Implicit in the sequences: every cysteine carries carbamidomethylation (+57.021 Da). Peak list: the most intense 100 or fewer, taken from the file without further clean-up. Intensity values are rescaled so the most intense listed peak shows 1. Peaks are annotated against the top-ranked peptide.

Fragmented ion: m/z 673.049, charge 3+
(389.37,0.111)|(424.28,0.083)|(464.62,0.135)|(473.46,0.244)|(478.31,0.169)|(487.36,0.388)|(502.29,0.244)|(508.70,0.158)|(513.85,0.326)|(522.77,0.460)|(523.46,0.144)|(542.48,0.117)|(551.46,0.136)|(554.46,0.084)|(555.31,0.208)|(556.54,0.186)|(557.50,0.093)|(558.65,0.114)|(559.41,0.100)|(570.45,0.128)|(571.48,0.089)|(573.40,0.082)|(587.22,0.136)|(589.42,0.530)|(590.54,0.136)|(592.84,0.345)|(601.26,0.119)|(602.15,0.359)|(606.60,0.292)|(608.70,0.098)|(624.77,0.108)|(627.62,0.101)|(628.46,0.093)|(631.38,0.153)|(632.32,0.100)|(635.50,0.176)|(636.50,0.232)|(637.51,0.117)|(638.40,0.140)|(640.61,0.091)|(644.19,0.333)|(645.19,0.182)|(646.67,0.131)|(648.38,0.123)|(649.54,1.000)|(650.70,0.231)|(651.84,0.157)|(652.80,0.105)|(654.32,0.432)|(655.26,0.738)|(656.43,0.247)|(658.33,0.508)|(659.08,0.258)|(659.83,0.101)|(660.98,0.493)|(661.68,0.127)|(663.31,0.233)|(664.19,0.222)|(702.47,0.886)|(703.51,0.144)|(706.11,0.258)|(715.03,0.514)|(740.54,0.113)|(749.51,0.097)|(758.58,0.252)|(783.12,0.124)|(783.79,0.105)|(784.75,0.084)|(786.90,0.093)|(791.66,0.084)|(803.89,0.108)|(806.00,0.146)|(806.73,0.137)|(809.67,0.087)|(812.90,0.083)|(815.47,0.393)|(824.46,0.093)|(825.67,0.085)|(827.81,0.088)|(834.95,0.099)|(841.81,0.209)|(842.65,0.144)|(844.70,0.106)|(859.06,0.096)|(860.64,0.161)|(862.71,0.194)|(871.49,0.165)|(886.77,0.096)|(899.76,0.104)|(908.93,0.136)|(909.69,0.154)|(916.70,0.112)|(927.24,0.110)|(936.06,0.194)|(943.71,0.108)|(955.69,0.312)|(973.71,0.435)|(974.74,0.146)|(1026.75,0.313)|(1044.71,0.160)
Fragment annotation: 389.37 is y3 | 487.36 is y9 2+ or b9 2+ | 502.29 is y4 | 522.77 is b10 2+ or y10 2+ | 551.46 is b11 2+ | 589.42 is y5 | 590.54 is y5 isotope | 602.15 is b12 2+ | 654.32 is y18 3+ | 658.33 is b13 2+ | 702.47 is y6 | 703.51 is y6 isotope | 715.03 is b14 2+ | 758.58 is b15 2+ | 815.47 is y7 | 916.70 is y8 | 936.06 is b18 2+ | 973.71 is y9 | 974.74 is y9 isotope | 1044.71 is y10 or b10
Sequence: GSLRSPDFIAGTLLSLLEK
Estimated probability: 0.99
Mods: none; Bonds covered: 9 of 18; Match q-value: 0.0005; Protein match: Benzil reductase ((S)-benzoin forming) (yueD, O32099); Measured neutral mass: 2016.125 Da

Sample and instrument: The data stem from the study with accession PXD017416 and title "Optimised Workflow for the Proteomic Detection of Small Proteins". The sample is from Bacillus subtilis subsp. subtilis str. 168. Recorded for this sample: strain: 168 trp+; material: cells (intracellular proteins); extract: Lys-C digest; method: LTQ Orbitrap Elite, CID. Peptide fragmentation: CID. Expect fragment mass errors of up to 0.5 m/z.